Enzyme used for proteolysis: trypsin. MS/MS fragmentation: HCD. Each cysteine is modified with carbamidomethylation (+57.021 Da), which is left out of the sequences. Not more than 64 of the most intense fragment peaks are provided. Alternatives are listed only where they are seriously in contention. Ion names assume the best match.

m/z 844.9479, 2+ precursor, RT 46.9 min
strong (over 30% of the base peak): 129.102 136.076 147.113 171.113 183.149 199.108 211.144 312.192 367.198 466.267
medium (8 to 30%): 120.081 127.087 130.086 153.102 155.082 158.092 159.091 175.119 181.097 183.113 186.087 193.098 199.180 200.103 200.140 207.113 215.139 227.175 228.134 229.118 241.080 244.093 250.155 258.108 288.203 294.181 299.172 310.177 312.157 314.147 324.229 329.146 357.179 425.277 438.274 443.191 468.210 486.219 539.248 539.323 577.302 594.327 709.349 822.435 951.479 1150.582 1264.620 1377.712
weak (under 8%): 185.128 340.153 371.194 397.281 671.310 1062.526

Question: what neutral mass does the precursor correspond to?
The m/z less the proton mass (1.00728), all multiplied by 2, is 1687.881 Da.

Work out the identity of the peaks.
147.113 y1+ +K; 310.177 y2+ +Y; 367.198 y3+ +G; 466.267 y4+ +V; 594.327 y5+ +Q; 709.349 y6+ +D; 822.435 y7+ +L; 951.479 y8+ +E; 1150.582 y10+ +AQ; 1264.620 y11+ +N; 1377.712 y12+ +L; 199.108 b2+ +TP; 312.192 b3+ +I; 425.277 b4+ +L; 539.323 b5+ +N; 129.102 y1-H2O+; 130.086 y1-NH3+; 577.302 y5-NH3+; 181.097 b2-H2O+; 294.181 b3-H2O+; 171.113 a2+; 397.281 a4+; 158.092 internal NA-CO; 183.149 internal PI-CO; 186.087 internal NA; 199.180 internal IL-CO; 200.103 internal AQ; 200.140 internal LN-CO; 211.144 internal PI; 227.175 internal IL; 228.134 internal LN; 229.118 internal LD; 244.093 internal DQ; 258.108 internal QE; 299.172 internal LNA; 314.147 internal NAQ; 324.229 internal PIL; 329.146 internal AQE; 357.179 internal LDQ; 371.194 internal QEL; 438.274 internal PILN; 443.191 internal NAQE; 486.219 internal QELD; 136.076 Imm-Y

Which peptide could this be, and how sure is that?
TPILNAQELDQVGYK, 99%

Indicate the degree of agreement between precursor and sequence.
That is an error of +1.9 ppm, since the calculated m/z is 844.9463.

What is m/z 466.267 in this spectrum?
For m/z 466.267, the assignment is y4+: the last 4 residues (VGYK), charge 1+.

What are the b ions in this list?
b2, b3, b4 and b5.

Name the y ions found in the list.
y1, y2, y3, y4, y5, y6, y7, y8, y10, y11 and y12.